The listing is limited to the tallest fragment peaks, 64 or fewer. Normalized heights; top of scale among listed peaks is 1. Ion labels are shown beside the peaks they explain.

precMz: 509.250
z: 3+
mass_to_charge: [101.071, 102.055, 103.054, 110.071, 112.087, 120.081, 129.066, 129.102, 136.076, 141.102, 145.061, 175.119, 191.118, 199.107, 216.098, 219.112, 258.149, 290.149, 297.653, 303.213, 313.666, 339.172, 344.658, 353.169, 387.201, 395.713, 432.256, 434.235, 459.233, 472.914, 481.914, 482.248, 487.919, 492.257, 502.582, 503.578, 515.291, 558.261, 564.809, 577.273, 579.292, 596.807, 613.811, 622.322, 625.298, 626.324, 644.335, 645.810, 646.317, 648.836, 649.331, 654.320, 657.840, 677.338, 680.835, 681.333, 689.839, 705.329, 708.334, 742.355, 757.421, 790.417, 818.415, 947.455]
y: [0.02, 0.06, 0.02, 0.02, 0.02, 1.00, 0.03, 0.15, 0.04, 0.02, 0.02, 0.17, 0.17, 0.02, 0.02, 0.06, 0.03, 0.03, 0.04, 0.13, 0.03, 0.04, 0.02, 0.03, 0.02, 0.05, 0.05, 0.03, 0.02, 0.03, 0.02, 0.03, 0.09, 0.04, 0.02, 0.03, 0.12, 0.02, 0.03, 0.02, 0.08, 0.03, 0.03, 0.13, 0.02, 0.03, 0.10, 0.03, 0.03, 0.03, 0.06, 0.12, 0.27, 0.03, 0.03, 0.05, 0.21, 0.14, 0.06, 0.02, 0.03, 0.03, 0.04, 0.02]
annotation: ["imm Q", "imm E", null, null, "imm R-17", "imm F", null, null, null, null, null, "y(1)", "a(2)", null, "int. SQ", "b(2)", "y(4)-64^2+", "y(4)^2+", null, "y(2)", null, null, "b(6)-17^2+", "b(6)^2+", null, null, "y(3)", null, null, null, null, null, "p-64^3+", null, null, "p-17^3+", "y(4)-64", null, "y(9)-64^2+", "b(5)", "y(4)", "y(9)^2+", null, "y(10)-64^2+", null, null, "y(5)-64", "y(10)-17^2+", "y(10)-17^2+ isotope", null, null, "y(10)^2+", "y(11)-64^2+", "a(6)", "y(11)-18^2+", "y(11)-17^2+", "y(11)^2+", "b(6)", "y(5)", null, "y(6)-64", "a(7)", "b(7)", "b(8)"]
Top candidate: FADRSQLEM[Oxidation]EKR (prob. 99%)
Calculated mass: 1524.7355 Da
Matched intensity: 80%
Backbone bonds with an ion: 10 of 11
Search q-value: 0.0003
Protein match: Protein phosphatase 1 regulatory subunit 12A (Ppp1r12a, Q9DBR7)
Protein positions: 973-984
Organism: Mus musculus
Order taken from the database: R4-S5

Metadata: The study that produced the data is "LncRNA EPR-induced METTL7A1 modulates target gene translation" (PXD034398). Species sampled: Mus musculus. The proteins underwent trypsin digestion. The experiment used Q Exactive as its mass spectrometer.